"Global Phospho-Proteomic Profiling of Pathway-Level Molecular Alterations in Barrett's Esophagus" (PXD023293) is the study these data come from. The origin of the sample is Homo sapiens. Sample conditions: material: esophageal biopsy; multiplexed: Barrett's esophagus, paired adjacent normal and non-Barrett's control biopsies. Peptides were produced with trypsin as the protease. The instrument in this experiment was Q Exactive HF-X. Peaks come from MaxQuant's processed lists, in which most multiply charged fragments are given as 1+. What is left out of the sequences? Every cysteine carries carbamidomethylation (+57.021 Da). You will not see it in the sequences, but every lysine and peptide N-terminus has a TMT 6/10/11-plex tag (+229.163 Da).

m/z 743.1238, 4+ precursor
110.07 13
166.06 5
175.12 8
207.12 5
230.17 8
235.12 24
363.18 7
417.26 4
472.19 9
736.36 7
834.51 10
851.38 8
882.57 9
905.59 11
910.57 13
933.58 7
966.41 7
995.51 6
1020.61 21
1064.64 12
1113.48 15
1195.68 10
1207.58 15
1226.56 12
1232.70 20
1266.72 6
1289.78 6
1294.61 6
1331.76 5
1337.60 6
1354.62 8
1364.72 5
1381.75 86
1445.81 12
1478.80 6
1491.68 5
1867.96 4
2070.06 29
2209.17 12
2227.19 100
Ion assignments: 175.12 y1, 736.36 y7, 851.38 y8, 966.41 y9, 1113.48 y10, 1226.56 y11, 1354.62 y12, 1491.68 y13, 910.57 b6, 1064.64 b8, 1195.68 b9, 1266.72 b10, 1381.75 b11, 1478.80 b12, 1337.60 y12-NH3, 1364.72 b11-NH3, 882.57 a6, 207.12 internal-PH-CO, 235.12 internal-PH, 363.18 internal-PHQ, 472.19 internal-PGMAD, 110.07 imm. H, 230.17 tag ion
Suggested sequence: RIPVSQPGMADPHQLFDDTSSAQSR, probability 0.99
Elemental formula: C123[13C]4H202N37[15N]O42S | Precursor mass error: -0.1 ppm | Share of listed intensity explained: 51% | Bond coverage: 13 of 24 | Protein match: Protein YIF1B (YIF1B, Q5BJH7) | Protein positions: 24-48 | Organism: Homo sapiens | Observed mass: 2968.466 Da | Order not shown by the fragments: R1-Q6, P7-G8, T19-S24